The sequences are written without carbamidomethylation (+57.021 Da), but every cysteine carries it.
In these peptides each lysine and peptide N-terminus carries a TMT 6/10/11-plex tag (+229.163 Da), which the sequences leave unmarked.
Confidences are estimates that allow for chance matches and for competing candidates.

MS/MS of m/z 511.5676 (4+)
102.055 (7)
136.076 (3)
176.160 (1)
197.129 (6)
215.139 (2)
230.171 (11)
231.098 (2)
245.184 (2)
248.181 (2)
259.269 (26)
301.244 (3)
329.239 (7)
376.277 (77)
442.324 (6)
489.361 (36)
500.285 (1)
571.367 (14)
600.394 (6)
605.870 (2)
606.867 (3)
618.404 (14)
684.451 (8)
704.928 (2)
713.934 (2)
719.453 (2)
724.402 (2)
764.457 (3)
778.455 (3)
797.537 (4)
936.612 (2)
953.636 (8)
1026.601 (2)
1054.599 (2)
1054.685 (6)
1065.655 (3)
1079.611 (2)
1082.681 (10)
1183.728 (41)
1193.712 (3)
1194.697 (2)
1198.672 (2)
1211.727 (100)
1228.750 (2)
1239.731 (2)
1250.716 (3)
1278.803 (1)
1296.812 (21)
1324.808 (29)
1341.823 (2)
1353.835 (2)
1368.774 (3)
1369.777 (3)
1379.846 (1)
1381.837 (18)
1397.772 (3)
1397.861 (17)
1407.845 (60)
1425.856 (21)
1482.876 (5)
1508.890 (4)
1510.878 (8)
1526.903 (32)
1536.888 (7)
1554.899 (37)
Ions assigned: 376.277 = y(1), 489.361 = y(2), 245.184 = y(2)^2, 618.404 = y(3), 719.453 = y(4), 329.239 = b(1), 442.324 = b(2), 571.367 = b(3), 684.451 = b(4), 797.537 = b(5), 953.636 = b(6), 1082.681 = b(7), 1211.727 = b(8), 1324.808 = b(9), 1425.856 = b(10), 1554.899 = b(11), 600.394 = y(3)-H2O, 936.612 = b(6)-NH3, 1065.655 = b(7)-NH3, 1193.712 = b(8)-H2O, 1194.697 = b(8)-NH3, 1407.845 = b(10)-H2O, 1536.888 = b(11)-H2O, 301.244 = a(1), 1054.685 = a(7), 1183.728 = a(8), 1296.812 = a(9), 1397.861 = a(10), 1526.903 = a(11), 197.129 = LT-H2O internal, 215.139 = LT internal, 231.098 = TE internal, 102.055 = immonium E, 230.171 = intact tag
Match: VLEIIREELTEIK (confident)
Precursor error: +1.0 ppm
Bond coverage: 12 of 12
Protein: DNA gyrase subunit A (gyrA, P05653)
Position in protein: 464-476
Taxon: Bacillus subtilis
Order not fixed by the main ion series: none

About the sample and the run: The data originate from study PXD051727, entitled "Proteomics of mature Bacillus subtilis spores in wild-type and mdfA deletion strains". The sample derives from Bacillus subtilis PY79. Recorded for this sample: strain: PY79; material: mature spores; extract: high pH reversed-phase peptide fraction; fraction: 4. Digestion enzyme: trypsin. Note that the instrument was Orbitrap Fusion.